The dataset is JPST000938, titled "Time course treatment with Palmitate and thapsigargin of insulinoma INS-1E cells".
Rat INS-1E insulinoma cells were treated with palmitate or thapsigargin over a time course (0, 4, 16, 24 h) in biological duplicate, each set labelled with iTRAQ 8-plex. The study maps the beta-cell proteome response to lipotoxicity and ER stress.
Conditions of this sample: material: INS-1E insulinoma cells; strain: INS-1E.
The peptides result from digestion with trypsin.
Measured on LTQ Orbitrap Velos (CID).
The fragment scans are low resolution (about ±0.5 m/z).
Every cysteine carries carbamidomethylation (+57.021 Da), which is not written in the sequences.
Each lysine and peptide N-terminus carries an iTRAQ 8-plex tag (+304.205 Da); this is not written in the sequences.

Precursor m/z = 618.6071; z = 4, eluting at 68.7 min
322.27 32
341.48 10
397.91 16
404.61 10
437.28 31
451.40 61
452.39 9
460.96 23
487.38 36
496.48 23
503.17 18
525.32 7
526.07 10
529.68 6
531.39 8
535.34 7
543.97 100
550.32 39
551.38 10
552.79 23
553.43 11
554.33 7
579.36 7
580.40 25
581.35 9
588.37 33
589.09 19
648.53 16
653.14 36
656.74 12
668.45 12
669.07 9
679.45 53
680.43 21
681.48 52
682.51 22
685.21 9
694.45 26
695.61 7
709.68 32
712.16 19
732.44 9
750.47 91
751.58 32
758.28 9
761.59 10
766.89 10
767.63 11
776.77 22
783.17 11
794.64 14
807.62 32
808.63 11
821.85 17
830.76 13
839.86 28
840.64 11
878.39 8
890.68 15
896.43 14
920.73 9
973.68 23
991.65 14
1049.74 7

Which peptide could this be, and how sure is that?
1) LLYLLESTDDPIITEK, confident, 99%

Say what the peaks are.
451.40: y1, 681.48: y3, 807.62: b4, 839.86: b12^2, 694.45: b3, 580.40: y2, 682.51: y3 isotope, 776.77: y11^2, 712.16: y10^2, 397.91: y4^2, 794.64: y4, 783.17: b11^2, 808.63: b4 isotope, 341.48: y3^2, 920.73: b5, 452.39: y1 isotope, 581.35: y2 isotope, 531.39: b2, 525.32: b6^2, 1049.74: b6, 695.61: b3 isotope

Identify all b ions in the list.
b2, b3, b4, b5, b6, b11 and b12.